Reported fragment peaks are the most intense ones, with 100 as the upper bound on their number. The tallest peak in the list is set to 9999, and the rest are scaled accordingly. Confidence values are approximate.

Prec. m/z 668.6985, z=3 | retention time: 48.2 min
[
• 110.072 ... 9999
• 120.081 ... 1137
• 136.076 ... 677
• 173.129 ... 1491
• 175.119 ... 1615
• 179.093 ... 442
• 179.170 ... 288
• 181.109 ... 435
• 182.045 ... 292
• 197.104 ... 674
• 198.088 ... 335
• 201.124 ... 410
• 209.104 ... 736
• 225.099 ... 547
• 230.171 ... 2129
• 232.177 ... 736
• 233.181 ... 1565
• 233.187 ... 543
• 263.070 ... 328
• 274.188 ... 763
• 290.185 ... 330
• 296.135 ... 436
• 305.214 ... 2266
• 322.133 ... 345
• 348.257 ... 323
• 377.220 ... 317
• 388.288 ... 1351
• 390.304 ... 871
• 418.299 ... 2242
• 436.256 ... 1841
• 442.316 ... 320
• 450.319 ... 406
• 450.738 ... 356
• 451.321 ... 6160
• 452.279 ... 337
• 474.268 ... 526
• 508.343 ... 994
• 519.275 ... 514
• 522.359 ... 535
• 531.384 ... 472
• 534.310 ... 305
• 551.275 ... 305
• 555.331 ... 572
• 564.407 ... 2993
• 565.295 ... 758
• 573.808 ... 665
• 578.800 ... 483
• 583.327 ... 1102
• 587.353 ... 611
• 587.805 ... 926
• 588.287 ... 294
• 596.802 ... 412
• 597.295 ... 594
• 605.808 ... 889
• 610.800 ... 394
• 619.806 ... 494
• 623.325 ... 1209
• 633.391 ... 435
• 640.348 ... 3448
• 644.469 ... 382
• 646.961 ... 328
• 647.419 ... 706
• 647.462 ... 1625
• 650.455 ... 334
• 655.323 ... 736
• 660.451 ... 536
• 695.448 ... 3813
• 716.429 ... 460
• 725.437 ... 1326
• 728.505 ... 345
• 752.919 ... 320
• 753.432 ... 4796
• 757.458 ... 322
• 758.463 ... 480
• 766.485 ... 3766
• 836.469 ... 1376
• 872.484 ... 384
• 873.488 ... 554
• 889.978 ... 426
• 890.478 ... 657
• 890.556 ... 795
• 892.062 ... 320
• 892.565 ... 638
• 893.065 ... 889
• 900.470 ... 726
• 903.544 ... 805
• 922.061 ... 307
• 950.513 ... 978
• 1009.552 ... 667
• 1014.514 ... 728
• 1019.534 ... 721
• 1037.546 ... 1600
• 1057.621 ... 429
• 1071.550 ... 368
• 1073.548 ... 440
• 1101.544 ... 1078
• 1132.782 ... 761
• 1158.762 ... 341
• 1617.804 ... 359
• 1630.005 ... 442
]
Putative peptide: [TMTpro]-MFGLM[Oxidation]NSHAMLK[TMTpro]
Probability correct: 99%
Mods: a TMTpro tag on the N-terminus, oxidation on M5 and a TMTpro tag on K12
Formula: C76[13C]14H148N18[15N]4O22S3
Monoisotopic mass: 2003.0652 Da
Matched intensity: 56%
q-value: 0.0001
Protein's organism: Mus musculus
Measured neutral mass: 2003.074 Da
Residues whose order the peaks leave open: none
Explained peaks:
immonium H: 110.072
immonium F: 120.081
internal-HA-CO: 181.109
internal-SH-CO: 197.104
internal-HA: 209.104
internal-SH: 225.099
internal-SHA: 296.135
whole tag: 305.214
b1: 436.256
y1: 451.321
y5++: 452.279
a2: 555.331
y2: 564.407
b2: 583.327
b8-H2O++: 610.800
b8++: 619.806
b3: 640.348
b9++: 655.323
y3: 695.448
a4: 725.437
b4: 753.432
y4: 766.485
b5-CH4SO: 836.469
b5: 900.470
y5: 903.544
b6-CH4SO: 950.513
b6: 1014.514
b7-CH4SO: 1037.546
a7: 1073.548
b7: 1101.544

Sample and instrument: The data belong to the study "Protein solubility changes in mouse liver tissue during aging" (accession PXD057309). The sample material stems from Mus musculus. Liver fractions run on short gels, in-gel trypsin digestion, TMT 18-plex labelling, pooled, basic pH reverse-phase offline fractionation, nano C18 acidic LC-MS/MS (90 min) in data-dependent HCD mode. Recorded for this sample: run type: fraction series; material: liver; fraction: 15. Digestion protease: trypsin. The fragmentation method was HCD, and the measurements were made on Orbitrap Exploris 480.